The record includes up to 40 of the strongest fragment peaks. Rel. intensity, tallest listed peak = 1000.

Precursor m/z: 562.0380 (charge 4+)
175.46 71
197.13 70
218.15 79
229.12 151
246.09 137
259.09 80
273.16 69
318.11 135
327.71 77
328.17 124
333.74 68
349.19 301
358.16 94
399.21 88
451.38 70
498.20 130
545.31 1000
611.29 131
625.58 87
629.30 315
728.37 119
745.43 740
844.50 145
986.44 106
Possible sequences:
1. MADPTIVEEVMNAVSIPVMAK (0.90)
Modifications: none; Chemical formula: C97H165N23O31S3; Theoretical neutral mass: 2244.1204 Da; Mass error: +1.1 ppm; Bonds covered: 9 of 20; From protein: Pyridoxal 5'-phosphate synthase subunit PdxS (pdxS, P37527); Taxon: Bacillus subtilis; Precursor neutral mass: 2244.123 Da; Order not shown by the fragments: M1-D3, P4-I6, V10-A13, S15-I16, P17-V18, A20-K21
Labelled peaks: 218.15 y2; 349.19 y3; 545.31 y5; 273.16 y5^2; 745.43 y7; 844.50 y8; 318.11 b3; 629.30 b6; 728.37 b7; 986.44 b9; 498.20 b5-H2O; 611.29 b6-H2O; 197.13 internal-PV; 229.12 internal-VE; 246.09 internal-MN; 259.09 internal-EE; 328.17 internal-PVM; 358.16 internal-VEE; 399.21 internal-PVMA

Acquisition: Species in the dataset: Escherichia coli and Bacillus subtilis subsp. subtilis 6051-HGW. The sample: strain: ATCC 6051; material: cells; medium: Bacillus minimal medium with glucose; treatment: glucose-2-13C labeling; dose: 0% 13C2 glucose (natural abundance). Digestion protease: trypsin. Measured on Q Exactive Plus (HCD).